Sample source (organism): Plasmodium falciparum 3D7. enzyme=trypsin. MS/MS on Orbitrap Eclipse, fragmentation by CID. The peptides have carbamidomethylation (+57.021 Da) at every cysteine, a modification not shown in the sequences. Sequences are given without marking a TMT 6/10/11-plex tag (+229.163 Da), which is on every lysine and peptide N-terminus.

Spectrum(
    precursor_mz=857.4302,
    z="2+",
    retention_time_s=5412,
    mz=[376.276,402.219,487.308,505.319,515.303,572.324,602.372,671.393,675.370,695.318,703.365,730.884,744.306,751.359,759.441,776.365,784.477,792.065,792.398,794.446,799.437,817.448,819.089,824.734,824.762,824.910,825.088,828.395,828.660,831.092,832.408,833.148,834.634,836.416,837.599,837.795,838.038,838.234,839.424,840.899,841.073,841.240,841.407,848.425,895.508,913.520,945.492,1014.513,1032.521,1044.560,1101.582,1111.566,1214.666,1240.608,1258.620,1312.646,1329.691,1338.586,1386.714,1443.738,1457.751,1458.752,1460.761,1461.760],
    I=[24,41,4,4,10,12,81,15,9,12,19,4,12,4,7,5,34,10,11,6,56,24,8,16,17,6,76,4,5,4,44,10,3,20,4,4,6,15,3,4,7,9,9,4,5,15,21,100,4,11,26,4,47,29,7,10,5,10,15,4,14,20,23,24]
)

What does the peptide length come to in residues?
Number of residues: 11.

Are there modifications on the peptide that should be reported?
Yes, it has phosphorylation on S8.

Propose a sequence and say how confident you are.
GDLGMEIS[Phospho]PEK
Reliability: 0.99
Other contenders: n/a

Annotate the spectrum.
  376.276 y1
  402.219 b2
  487.308 a3
  505.319 y2
  515.303 b3
  572.324 b4
  602.372 y3
  671.393 y4-H3PO4
  675.370 a5
  703.365 b5
  751.359 y4-H2O
  784.477 y5-H3PO4
  832.408 b6
  848.425 parent-H2O^2
  913.520 y6-H3PO4
  945.492 b7
  1014.513 b8-H3PO4
  1044.560 y7-H3PO4
  1101.582 y8-H3PO4
  1111.566 b9-H3PO4
  1214.666 y9-H3PO4
  1240.608 b10-H3PO4
  1312.646 y9
  1329.691 y10-H3PO4
  1338.586 b10